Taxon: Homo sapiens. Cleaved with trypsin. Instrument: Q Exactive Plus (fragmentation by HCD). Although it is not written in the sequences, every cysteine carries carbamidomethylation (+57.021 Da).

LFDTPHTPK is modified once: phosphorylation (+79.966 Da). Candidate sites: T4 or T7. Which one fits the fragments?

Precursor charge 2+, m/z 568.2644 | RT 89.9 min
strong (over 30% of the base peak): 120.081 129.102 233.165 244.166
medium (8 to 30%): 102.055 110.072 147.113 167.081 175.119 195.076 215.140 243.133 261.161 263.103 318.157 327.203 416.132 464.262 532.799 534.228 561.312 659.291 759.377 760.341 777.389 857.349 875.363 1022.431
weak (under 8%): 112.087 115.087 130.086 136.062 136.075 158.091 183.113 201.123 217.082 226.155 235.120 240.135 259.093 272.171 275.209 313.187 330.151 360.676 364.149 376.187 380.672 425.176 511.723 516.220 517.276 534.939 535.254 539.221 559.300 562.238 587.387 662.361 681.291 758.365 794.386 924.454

The modified site is T7, giving LFDTPHT[Phospho]PK. Checked against y5^2 at 330.151, y4 at 562.238 and y5 at 659.291: T7 fits, no fit for T4.

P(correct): 0.99
Marked peaks:
m/z 110.072: immonium H
m/z 120.081: immonium F
m/z 129.102: y1-H2O
m/z 130.086: y1-NH3
m/z 147.113: y1
m/z 217.082: internal DT
m/z 226.155: y2-H2O
m/z 233.165: a2
m/z 235.120: internal PH
m/z 244.166: y2
m/z 261.161: b2
m/z 263.103: internal FD
m/z 327.203: y3-H3PO4
m/z 330.151: y5^2
m/z 364.149: internal FDT
m/z 376.187: b3
m/z 380.672: y6^2
m/z 416.132: internal PHT[Phospho]
m/z 425.176: y3
m/z 464.262: y4-H3PO4
m/z 511.723: y8^2
m/z 561.312: y5-H3PO4
m/z 562.238: y4
m/z 659.291: y5
m/z 662.361: y6-H3PO4
m/z 760.341: y6
m/z 777.389: y7-H3PO4
m/z 794.386: b7-H3PO4
m/z 857.349: y7-H2O
m/z 875.363: y7
m/z 924.454: y8-H3PO4
m/z 1022.431: y8